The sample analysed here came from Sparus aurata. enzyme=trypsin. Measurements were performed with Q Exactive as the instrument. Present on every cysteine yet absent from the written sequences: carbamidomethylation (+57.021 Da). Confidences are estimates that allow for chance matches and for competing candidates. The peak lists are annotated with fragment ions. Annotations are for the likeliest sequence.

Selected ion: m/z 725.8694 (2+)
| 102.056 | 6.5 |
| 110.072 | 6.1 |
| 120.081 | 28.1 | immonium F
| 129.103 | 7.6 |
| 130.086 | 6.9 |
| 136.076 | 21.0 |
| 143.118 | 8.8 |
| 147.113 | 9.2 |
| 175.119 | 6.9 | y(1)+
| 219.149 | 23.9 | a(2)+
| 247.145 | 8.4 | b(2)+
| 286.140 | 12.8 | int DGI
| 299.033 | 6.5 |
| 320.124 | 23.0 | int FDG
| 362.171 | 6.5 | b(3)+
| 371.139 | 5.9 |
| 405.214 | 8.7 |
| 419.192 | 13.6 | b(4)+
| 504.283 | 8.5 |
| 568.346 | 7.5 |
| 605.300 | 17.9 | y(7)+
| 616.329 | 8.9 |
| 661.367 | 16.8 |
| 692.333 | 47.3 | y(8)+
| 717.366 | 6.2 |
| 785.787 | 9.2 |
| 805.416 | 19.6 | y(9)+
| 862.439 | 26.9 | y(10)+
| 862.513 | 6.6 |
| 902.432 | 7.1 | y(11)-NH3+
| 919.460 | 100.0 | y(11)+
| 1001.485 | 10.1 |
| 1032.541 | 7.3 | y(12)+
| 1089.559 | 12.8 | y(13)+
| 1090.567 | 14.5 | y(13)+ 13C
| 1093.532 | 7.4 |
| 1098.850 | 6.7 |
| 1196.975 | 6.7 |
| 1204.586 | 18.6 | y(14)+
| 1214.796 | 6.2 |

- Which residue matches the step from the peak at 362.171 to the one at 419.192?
  Delta = 57.021; match: glycine (G) (residue mass 57.021).

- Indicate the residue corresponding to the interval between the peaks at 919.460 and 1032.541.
  It works out to 113.081, which fits leucine or isoleucine (L/I) (residue mass 113.084).

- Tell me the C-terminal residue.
  R = arginine.

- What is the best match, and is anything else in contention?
  VFDGIGGLSGGGATSR
Match confidence: firm